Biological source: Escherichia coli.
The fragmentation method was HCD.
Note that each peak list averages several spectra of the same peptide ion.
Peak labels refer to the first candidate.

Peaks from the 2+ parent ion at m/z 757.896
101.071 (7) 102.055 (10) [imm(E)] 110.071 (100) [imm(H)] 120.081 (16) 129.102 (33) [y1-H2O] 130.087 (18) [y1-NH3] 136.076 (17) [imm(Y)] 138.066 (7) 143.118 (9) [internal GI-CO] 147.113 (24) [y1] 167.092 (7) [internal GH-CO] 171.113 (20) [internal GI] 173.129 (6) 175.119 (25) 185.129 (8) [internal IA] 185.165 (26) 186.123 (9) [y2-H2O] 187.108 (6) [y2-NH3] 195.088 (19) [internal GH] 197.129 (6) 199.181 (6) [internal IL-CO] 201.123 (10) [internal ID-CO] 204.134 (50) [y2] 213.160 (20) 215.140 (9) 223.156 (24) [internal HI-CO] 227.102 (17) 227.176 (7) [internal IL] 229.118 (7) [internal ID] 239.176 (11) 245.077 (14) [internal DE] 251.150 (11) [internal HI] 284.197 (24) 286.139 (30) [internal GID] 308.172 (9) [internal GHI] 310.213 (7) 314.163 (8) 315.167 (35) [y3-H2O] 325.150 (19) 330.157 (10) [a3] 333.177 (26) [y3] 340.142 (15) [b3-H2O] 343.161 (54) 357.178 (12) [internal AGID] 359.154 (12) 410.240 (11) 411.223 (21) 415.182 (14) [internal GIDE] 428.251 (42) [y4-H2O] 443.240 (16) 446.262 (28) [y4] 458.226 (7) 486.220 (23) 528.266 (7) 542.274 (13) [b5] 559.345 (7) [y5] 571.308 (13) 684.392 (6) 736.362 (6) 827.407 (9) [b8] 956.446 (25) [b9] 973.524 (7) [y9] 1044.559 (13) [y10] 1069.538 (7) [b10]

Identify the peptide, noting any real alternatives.
YGHIAGIDEILEGK - high, 99%

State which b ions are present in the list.
b5, b8, b9 and b10.

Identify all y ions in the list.
y1, y2, y3, y4, y5, y9 and y10.

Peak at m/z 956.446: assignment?
That peak, m/z 956.446, is b9: the first 9 residues (YGHIAGIDE), charge 1+.